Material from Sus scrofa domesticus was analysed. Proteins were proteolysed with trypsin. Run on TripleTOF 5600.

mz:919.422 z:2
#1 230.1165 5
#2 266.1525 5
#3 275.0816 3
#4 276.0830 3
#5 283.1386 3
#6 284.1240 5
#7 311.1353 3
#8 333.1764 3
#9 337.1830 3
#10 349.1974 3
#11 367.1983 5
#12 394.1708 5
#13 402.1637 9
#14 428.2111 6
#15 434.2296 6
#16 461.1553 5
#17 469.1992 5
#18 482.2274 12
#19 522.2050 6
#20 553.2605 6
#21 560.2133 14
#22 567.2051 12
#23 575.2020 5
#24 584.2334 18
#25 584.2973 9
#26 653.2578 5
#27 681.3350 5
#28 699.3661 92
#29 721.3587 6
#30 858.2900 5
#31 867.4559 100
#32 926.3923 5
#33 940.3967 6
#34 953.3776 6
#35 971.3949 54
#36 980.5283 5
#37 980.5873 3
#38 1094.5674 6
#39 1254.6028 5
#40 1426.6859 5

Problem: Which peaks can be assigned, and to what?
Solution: 333.18 (y3 +DAK); 434.23 (y4 +T); 699.37 (y7 +PPA); 867.46 (y9 +PA); 980.53 (y10 +I); 1094.57 (y11 +N); 1254.60 (y12 +C[Carbamidomethyl]); 1426.69 (y14 +GD); 284.12 (b3 +[Gln->pyro-Glu]-QAT); 469.20 (b5 +QG); 584.23 (b6 +D); 858.29 (b8 +C[Carbamidomethyl]N); 971.39 (b9 +I); 584.30 (y6-H2O); 394.17 (b4-H2O); 567.21 (b6-NH3); 953.38 (b9-H2O); 275.08 (C[Carbamidomethyl]N internal); 367.20 (PPAT internal); 402.16 (TQGD internal); 482.23 (PPATD internal); 553.26 (PPATDA internal)

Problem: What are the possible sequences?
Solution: [Gln->pyro-Glu]-QATQGDC[Carbamidomethyl]NIPAPPATDAK (almost certain, 99%)